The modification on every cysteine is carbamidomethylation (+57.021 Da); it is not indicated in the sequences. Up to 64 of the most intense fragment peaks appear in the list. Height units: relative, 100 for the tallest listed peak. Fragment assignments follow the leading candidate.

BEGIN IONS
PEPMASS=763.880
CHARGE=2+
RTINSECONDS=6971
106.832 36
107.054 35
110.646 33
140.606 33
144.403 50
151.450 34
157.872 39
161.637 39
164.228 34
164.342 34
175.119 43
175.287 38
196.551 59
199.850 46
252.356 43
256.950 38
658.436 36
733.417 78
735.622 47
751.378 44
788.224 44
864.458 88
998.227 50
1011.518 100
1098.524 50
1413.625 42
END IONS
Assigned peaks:
y1 175.119
y7 733.417
y8 864.458
y9 1011.518
Ranking:
1) TDGELFMTVVTSAR (confidence 90%)
PTMs: none | Elemental formula: C65H107N17O23S | Calculated mass: 1525.7446 Da | Bonds covered: 4 of 13 | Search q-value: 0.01 | Stretches of unproven order: T1-L5, T8-A13

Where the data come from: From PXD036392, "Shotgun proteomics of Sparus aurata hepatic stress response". Species: Sparus aurata. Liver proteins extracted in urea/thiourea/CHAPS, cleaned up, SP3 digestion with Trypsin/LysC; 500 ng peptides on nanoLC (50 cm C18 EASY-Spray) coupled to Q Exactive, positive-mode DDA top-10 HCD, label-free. Proteins were subjected to digestion with trypsin. Mass spectrometer used: Q Exactive.